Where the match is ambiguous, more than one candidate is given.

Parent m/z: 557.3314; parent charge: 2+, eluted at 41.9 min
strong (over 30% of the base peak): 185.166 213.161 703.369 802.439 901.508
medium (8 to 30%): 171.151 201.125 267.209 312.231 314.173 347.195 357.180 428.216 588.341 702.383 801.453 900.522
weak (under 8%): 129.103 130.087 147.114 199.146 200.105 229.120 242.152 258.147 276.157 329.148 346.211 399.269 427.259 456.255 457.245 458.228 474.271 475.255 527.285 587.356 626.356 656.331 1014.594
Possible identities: {"VLVVDIQAQ(+0.98)K": 0.98}
Chemical formula: C50H88N12O16
Monoisotopic mass: 1112.6441 Da
Intensity explained: 86%
Backbone bonds with an ion: 9 of 9
Protein: Follistatin-related protein 4 (FSTL4, Q6MZW2)
Location: 524-533
Organism: Homo sapiens
Precursor neutral mass: 1112.648 Da
What each peak is: 185.166 is a(2) | 213.161 is b(2) | 901.508 is y(8) | 703.369 is y(6) | 802.439 is y(7) | 588.341 is y(5) | 171.151 is internal-VV-CO | 347.195 is y(3) | 312.231 is b(3) | 201.125 is internal-DI-CO | 314.173 is internal-VVD | 428.216 is internal-DIQA | 357.180 is internal-DIQ | 475.255 is y(4) | 457.245 is y(4)-H2O | 458.228 is y(4)-NH3 | 199.146 is internal-VV | 242.152 is internal-IQ | 258.147 is y(2)-H2O | 147.114 is y(1) | 129.103 is y(1)-H2O | 229.120 is internal-DI | 1014.594 is y(9) | 427.259 is internal-LVVD | 329.148 is internal-QAQ(+0.98) | 200.105 is internal-QA | 276.157 is y(2) | 130.087 is y(1)-NH3

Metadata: The sample derives from Homo sapiens. Cleaved with trypsin. Fragmentation was done with HCD.